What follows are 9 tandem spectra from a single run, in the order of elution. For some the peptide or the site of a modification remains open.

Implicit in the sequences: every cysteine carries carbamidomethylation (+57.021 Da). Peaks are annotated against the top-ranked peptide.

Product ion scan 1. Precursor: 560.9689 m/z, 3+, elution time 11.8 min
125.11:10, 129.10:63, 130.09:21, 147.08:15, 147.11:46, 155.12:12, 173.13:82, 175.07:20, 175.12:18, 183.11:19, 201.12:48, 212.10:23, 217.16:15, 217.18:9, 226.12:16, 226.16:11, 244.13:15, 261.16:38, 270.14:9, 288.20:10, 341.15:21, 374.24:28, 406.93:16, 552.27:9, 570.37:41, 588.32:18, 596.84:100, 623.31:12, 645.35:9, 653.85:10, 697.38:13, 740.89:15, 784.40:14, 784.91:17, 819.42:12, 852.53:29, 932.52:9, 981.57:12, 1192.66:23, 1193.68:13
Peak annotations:
  147.11 y1 +K
  261.16 y2 +N
  374.24 y3 +L
  570.37 y5 +PV
  852.53 y8 +GPK
  981.57 y9 +E
  1192.66 y11 +PN
  596.84 y11++
  653.85 y12++ +N
  697.38 y13++ +S
  740.89 y14++ +S
  784.40 y15++ +S
  201.12 b2 +LS
  129.10 y1-H2O
  130.09 y1-NH3
  244.13 y2-NH3
  588.32 y11-NH3++
  645.35 y12-NH3++
  183.11 b2-H2O
  270.14 b3-H2O
  173.13 a2
  147.08 int(SS-CO)
  175.07 int(SS)
  212.10 int(NP)
  226.16 int(PK)
  341.15 int(PNE)
  784.91 y15++ iso1
Proposed sequence: LSSSNPNEGPKPVLNK 0.99
Mods: none
Share of listed intensity explained: 83%
Bond coverage: 11 of 15

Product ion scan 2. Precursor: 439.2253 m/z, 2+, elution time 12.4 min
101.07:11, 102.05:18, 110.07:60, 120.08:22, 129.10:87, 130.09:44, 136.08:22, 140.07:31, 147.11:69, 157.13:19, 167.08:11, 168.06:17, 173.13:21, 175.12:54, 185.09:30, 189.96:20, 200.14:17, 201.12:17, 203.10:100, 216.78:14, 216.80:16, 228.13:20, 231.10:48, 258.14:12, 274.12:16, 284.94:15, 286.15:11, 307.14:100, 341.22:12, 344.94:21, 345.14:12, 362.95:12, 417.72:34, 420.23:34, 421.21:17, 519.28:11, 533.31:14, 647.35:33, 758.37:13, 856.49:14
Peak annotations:
  147.11 y1 +K
  307.14 y2 +C
  420.23 y3 +I
  533.31 y4 +L
  647.35 y5 +N
  231.10 b2 +TE
  345.14 b3 +N
  129.10 y1-H2O
  130.09 y1-NH3
  203.10 a2
  200.14 int(NL-CO)
  228.13 int(NL)
  274.12 int(IC)
  341.22 int(NLI)
  102.05 E immonium
Proposed sequence: TENLICK 0.90
Mods: only the fixed ones
Share of listed intensity explained: 54%
Bond coverage: 5 of 6

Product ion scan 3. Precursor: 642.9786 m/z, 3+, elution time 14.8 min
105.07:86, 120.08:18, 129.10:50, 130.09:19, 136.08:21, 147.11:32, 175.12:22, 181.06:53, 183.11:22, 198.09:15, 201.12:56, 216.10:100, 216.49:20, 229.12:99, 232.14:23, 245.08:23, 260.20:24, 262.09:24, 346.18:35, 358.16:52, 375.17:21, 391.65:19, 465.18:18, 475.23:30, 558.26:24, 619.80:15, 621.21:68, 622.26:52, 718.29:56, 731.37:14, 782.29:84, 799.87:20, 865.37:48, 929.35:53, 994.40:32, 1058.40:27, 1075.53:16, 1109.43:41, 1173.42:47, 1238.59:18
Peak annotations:
  147.11 y1 +K
  260.20 y2 +L
  731.37 y6
  1075.53 y9 +TDK
  1238.59 y10 +Y
  619.80 y10++
  799.87 y13++ +NM(ox)V
  216.10 b2 +SQ
  129.10 y1-H2O
  130.09 y1-NH3
  198.09 b2-H2O
  136.08 Y immonium
Proposed sequence: SQLNM(ox)VYTDKNNNELK 0.90
Mods: oxidation on M5
Share of listed intensity explained: 23%
Bond coverage: 7 of 15

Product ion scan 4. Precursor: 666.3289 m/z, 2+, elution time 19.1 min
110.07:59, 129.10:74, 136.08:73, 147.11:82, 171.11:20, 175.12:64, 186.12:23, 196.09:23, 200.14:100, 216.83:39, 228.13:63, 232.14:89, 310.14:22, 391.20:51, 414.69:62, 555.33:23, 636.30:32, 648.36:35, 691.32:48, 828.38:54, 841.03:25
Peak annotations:
  175.12 y1 +R
  232.14 y2 +G
  691.32 y6
  828.38 y7 +H
  414.69 y7++
  228.13 b2 +NI
  391.20 b3 +Y
  200.14 a2
  110.07 H immonium
  136.08 Y immonium
Proposed sequence: NIYIHCIADGR 0.90
Mods: only the fixed ones
Share of listed intensity explained: 63%
Bond coverage: 6 of 10

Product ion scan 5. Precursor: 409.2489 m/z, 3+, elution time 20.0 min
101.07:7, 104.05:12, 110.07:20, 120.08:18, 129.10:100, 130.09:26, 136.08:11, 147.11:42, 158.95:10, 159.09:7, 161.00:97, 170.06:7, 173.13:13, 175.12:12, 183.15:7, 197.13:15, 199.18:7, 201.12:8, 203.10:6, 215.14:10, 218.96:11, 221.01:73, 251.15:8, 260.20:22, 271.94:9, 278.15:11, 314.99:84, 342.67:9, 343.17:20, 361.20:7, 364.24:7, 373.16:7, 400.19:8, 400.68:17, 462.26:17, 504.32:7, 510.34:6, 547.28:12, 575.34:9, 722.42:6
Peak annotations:
  147.11 y1 +K
  278.15 y2 +M
  504.32 y4 +LL
  722.42 b6
  129.10 y1-H2O
  130.09 y1-NH3
  104.05 M immonium
  110.07 H immonium
Proposed sequence: IKTEHILLMK 0.85
Mods: none
Share of listed intensity explained: 29%
Bond coverage: 3 of 9

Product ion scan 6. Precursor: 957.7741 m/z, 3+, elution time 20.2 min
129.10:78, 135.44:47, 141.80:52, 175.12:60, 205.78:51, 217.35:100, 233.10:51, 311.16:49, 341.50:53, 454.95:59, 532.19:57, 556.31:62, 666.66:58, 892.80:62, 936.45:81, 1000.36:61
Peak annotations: nothing assigned
Proposed sequence: no confident match

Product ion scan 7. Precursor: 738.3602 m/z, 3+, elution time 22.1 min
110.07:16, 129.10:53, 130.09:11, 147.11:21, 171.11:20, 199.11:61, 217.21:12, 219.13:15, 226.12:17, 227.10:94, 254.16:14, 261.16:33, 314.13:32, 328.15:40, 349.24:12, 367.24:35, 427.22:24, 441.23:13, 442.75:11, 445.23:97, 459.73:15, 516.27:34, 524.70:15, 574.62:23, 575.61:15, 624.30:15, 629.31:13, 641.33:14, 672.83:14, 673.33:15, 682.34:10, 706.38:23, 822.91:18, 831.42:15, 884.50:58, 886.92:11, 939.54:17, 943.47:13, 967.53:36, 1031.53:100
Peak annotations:
  147.11 y1 +K
  261.16 y2 +N
  831.42 y8
  886.92 y18++
  943.47 y19++ +I
  629.31 y19+++
  199.11 b2 +TP
  328.15 b3 +E
  441.23 b4 +I
  129.10 y1-H2O
  130.09 y1-NH3
  171.11 a2
Proposed sequence: TPEIEAAANDAGNKAEADALNK 0.90
Mods: none
Share of listed intensity explained: 28%
Bond coverage: 6 of 21

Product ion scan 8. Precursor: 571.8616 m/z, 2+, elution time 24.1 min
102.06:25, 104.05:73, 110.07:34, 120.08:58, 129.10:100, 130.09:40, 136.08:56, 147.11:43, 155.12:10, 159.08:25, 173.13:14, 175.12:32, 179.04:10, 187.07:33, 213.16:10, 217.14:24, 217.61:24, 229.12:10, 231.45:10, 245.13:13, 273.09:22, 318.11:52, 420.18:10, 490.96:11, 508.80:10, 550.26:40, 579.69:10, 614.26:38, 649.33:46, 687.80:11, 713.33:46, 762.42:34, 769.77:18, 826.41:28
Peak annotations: nothing assigned
Proposed sequence: no reliable match

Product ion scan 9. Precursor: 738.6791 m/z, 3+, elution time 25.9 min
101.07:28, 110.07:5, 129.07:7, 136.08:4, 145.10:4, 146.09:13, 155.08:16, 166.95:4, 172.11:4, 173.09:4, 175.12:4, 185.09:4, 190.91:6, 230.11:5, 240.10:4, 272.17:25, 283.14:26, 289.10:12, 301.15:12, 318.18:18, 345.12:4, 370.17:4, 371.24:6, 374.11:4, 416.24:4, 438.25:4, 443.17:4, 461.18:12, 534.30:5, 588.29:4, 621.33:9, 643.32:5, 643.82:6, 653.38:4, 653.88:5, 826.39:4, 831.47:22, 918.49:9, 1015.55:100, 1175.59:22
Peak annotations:
  438.25 y4
  826.39 y7 +LDC
  101.07 Q immonium
  110.07 H immonium
  136.08 Y immonium
Proposed sequence: HFPM(ox)NNYQLNILDCPGHK 0.60

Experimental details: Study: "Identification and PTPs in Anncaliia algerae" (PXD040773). The sample material stems from Anncaliia algerae. Recorded for this sample: material: purified polar tubes from germinated spores; extract: 2.5% SDS extract. Protein digestion was performed with trypsin. Peptides were fragmented with HCD and the spectra were recorded on Q Exactive HF.